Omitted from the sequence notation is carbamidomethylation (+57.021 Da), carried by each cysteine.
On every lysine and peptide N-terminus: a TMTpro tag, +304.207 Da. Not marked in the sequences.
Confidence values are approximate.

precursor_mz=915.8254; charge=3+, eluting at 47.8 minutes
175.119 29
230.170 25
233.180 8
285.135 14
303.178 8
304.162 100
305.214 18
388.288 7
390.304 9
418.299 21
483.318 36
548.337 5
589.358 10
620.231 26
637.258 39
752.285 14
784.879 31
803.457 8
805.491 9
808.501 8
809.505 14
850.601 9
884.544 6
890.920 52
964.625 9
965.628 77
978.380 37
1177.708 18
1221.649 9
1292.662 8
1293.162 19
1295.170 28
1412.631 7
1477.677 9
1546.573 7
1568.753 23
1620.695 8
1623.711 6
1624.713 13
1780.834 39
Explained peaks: 175.12 = y1; 304.16 = y2; 637.26 = y4; 752.29 = y5; 978.38 = y7; 1568.75 = y10; 784.88 = y10^2; 1780.83 = y12; 890.92 = y12^2; 418.30 = b1; 850.60 = b2; 965.63 = b3; 483.32 = b3^2; 1177.71 = b5; 589.36 = b5^2; 884.54 = b8^2; 1221.65 = b13^2; 620.23 = y4-NH3; 390.30 = a1; 548.34 = int. KD; 803.46 = int. PDASK; 305.21 = tag ion
Ranked matches:
- IKDPDASKPEDW[Dioxidation]DER | 0.90
Modified residues: dioxidation on W12 | Monoisotopic mass: 2744.4439 Da | Precursor error: +3.8 ppm | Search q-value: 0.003 | Protein's organism: Homo sapiens | Neutral mass: 2744.454 Da | Order not fixed by the main ion series: P4-D5, A6-K8, P9-E10, W12-D13

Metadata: Cells lysed in strong lysis buffer, trypsin digestion, TMT labelling, glycopeptide enrichment with phenylboronic acid beads (glyco proteome), off-line pre-fractionation, nano-LC-MS/MS on Orbitrap (Q Exactive Plus / Exploris 480). Conditions of this sample: organism: Homo sapiens; influenza A virus; strain: A549; material: cells; fraction: F14. Peptides were produced with trypsin as the protease. The spectra were recorded with HCD fragmentation.